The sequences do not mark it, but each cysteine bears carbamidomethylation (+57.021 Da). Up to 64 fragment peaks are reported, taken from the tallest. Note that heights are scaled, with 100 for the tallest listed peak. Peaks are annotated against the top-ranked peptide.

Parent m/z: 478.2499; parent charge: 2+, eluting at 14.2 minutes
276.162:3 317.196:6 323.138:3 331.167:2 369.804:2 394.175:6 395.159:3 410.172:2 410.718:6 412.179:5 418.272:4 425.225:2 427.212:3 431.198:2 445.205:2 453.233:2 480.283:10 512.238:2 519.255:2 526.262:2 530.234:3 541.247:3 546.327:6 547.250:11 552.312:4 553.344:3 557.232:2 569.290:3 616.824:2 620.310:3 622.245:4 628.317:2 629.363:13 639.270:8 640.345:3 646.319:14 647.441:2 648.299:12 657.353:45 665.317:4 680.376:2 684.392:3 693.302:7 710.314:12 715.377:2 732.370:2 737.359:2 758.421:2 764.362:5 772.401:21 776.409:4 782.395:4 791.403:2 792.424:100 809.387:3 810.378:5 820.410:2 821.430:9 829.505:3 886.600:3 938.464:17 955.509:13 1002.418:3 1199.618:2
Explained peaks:
  418.272 y4
  546.327 y5 +Q
  629.363 y6 +T[Dehydrated]
  792.424 y7 +Y
  410.172 b3 +YYT[Dehydrated]
  639.270 b5 +QT
  710.314 b6 +A
  809.387 b7 +V
  622.245 b5-NH3
Putative peptide: YYT[Dehydrated]QTAVK
Confidence in the match: 0.90
Formula: C45H66N10O13 | Calculated monoisotopic mass: 954.4811 Da | Explained intensity: 34% | Protein match: DUF3570 domain-containing protein (SAMN05444388_12510, A0A1M5W928) | Protein positions: 310-317 | Species: Flavobacterium johnsoniae | Measured neutral mass: 954.485 Da

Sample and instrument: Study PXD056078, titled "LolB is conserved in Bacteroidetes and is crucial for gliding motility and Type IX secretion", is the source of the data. The sample was taken from Flavobacterium johnsoniae. Cleavage enzyme: trypsin. Instrument = timsTOF Pro.